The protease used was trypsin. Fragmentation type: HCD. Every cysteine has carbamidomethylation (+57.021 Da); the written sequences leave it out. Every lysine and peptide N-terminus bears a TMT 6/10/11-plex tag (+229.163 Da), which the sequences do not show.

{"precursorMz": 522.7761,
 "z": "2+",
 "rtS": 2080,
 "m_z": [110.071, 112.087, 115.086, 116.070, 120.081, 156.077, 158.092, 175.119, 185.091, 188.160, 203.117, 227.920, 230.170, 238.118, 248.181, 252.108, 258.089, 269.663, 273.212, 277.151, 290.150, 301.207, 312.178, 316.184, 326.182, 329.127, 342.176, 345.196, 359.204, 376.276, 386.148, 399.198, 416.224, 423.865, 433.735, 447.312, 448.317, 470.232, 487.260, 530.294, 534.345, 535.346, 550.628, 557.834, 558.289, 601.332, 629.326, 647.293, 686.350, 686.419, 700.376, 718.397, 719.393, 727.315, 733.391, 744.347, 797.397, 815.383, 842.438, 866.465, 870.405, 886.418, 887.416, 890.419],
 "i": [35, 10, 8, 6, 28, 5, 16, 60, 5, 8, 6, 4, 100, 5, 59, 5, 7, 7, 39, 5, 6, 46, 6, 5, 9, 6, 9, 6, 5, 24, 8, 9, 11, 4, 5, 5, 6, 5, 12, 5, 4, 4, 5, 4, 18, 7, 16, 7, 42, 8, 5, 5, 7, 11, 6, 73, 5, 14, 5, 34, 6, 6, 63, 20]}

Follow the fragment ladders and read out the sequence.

With a charge of 2+, the precursor at m/z 522.7761 amounts to 1043.538 Da as a neutral molecule.

y ladder, starting at 19.018 for water plus a proton, read from the C-terminus:
y1 175.119: +156.101 = R
y3 359.204: +184.085 = possibly P + S
y4 416.224: +57.020 = G
y5 487.260: +71.036 = A
y6 647.293: +160.033 = C(+57.02)
y7 744.347: +97.054 = P
Going from the last y ion to the whole peptide (MH+): 300.20 = A with the terminal +229.16

The b-ion series, read from the N-terminus, with a start of 1.007 (one proton):
b1 301.207: +300.200 = A with the terminal +229.16
b3 558.289: +257.082 = possibly C(+57.02) + P, or E + Q
b4 629.326: +71.037 = A
b5 686.350: +57.024 = G
Last b -> MH+ - H2O (whole peptide): 340.18 = an unread stretch

What the steps support is APCAG[gap 184.085]R; they leave the rest open.

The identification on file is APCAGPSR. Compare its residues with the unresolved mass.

- PS: calculated 184.085, observed 184.085
The peptide's calculated mass is 1043.539 Da.

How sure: 99%
Assignments: imm(R-NH3) 112.087 | y1-NH3+ 158.092 | y1+ 175.119 | cleaved tag 230.170 | a1+ 273.212 | b1+ 301.207 | int. PCA 329.127 | y3-NH3+ 342.176 | y3+ 359.204 | int. PCAG 386.148 | y4-NH3+ 399.198 | y4+ 416.224 | y5-NH3+ 470.232 | y5+ 487.260 | a3+ 530.294 | b3+ 558.289 | a4+ 601.332 | b4+ 629.326 | y6+ 647.293 | b5+ 686.350 | y7-NH3+ 727.315 | y7+ 744.347